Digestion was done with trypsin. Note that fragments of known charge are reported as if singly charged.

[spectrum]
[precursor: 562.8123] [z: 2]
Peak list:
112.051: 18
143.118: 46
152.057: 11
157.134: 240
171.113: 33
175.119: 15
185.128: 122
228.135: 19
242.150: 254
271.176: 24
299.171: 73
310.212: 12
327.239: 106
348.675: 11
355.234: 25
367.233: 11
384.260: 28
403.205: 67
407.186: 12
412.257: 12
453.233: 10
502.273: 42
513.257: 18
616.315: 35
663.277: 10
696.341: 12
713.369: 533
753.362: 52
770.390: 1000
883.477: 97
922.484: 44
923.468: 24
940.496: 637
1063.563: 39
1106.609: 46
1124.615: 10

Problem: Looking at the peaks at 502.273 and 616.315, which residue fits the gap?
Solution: The match is asparagine (N): gap 114.042, residue mass 114.043.

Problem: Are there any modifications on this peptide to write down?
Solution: The answer is no.

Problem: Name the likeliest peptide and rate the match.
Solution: AIGLGPNVNNR
Certainty: confident, 99%

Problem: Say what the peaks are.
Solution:
| m/z | ion |
|---|---|
| 143.118 | int IG-28 |
| 157.134 | a2 |
| 171.113 | int IG |
| 175.119 | y1 |
| 185.128 | b2 |
| 228.135 | int GLG |
| 242.150 | b3 |
| 327.239 | a4 |
| 348.675 | y6-17(2+) |
| 355.234 | b4 |
| 384.260 | a5 |
| 403.205 | y3 |
| 412.257 | b5 |
| 502.273 | y4 |
| 616.315 | y5 |
| 696.341 | y6-17 |
| 713.369 | y6 |
| 753.362 | y7-17 |
| 770.390 | y7 |
| 883.477 | y8 |
| 923.468 | y9-17 |
| 940.496 | y9 |
| 1124.615 | prec |

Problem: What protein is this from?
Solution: Uncharacterized protein (A0A913YK56), residues 5537 to 5547.

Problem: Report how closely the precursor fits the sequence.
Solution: Expected m/z 562.8122; deviation +0.2 ppm.

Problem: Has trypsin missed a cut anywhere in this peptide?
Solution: None present.